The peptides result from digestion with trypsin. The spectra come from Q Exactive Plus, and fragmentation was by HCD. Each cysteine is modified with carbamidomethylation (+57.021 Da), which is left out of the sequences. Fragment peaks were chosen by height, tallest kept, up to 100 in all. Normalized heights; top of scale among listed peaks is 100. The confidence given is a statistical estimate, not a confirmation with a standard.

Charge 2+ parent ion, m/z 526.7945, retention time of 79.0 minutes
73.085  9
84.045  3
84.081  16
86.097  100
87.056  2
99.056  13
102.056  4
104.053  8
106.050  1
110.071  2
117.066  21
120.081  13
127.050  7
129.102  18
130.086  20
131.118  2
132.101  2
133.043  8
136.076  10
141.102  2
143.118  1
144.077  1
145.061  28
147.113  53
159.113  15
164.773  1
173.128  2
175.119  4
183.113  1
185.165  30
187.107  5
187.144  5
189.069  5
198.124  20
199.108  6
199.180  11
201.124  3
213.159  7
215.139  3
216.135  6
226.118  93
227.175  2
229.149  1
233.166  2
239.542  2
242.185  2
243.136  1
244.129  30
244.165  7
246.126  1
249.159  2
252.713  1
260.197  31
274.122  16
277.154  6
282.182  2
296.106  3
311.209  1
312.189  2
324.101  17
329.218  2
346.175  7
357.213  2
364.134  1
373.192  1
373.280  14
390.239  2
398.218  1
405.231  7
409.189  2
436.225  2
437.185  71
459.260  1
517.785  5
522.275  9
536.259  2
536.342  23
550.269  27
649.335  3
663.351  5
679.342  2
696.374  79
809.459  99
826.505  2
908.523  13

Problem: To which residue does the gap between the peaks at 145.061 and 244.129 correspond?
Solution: Subtraction gives 99.068, which matches the residue mass of valine (V) (99.068).

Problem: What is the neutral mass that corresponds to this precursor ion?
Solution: Applying (m/z − 1.00728) × 2 yields 1051.574 Da.

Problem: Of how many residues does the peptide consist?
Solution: It contains 9 residues.

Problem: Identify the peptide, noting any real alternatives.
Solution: GSVLCYLIK (prob. 99%)

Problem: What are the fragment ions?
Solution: {"L/I immonium": 86.10, "y6": 809.46, "b3-H2O": 226.12, "y5": 696.37, "int LCY": 437.19, "y1": 147.11, "y2": 260.20, "int VL-CO": 185.17, "b3": 244.13, "b2": 145.06, "int LCYL": 550.27, "y4": 536.34, "a2": 117.07, "y1-NH3": 130.09, "y1-H2O": 129.10, "int CY": 324.10, "K-NH3 immonium": 84.08, "int LC": 274.12, "int SV-CO": 159.11, "y3": 373.28, "y7": 908.52, "int LI-CO": 199.18, "Y immonium": 136.08, "C(cam) immonium": 133.04, "int VL": 213.16, "y6++": 405.23, "b2-H2O": 127.05, "int YL": 277.15, "a3": 216.14, "int SV": 187.11, "parent-H2O++": 517.79, "int CY-CO": 296.11, "int LI": 227.18, "int YLI": 390.24, "b4": 357.21, "a4": 329.22, "y5-NH3": 679.34, "int YL-CO": 249.16, "y2-H2O": 242.19, "int VLC": 373.19, "int LC-CO": 246.13}